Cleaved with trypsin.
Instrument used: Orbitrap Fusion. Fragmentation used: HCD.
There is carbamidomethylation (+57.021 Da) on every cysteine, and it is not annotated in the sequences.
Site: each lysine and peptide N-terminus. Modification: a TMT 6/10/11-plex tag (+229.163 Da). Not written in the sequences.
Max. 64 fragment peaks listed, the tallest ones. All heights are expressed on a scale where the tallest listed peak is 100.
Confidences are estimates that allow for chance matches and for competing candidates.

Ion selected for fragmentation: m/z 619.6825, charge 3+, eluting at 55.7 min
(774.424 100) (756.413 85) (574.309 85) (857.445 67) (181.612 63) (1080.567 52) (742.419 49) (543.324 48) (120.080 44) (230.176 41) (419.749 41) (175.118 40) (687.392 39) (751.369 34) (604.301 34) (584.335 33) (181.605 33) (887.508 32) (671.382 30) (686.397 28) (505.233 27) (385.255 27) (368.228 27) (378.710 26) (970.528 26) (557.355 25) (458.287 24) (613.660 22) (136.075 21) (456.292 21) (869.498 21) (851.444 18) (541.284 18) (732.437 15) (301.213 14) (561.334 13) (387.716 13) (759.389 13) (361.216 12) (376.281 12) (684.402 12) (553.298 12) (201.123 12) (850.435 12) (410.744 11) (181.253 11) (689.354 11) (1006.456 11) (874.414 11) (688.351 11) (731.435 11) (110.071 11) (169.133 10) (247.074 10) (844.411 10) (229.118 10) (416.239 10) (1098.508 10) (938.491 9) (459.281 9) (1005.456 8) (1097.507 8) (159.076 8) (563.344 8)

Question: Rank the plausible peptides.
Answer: AASDISLLDAQSAPLR
Est. probability: 99%

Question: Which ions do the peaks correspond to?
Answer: 159.076 = int AS, 175.118 = y1, 201.123 = int IS, 229.118 = int DI, 368.228 = y3-NH3, 385.255 = y3, 456.292 = y4, 459.281 = b3, 543.324 = y5, 574.309 = b4, 671.382 = y6, 687.392 = b5, 742.419 = y7, 756.413 = b6-H2O, 774.424 = b6, 857.445 = y8, 869.498 = b7-H2O, 887.508 = b7, 970.528 = y9

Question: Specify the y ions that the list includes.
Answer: y1, y3, y4, y5, y6, y7, y8 and y9.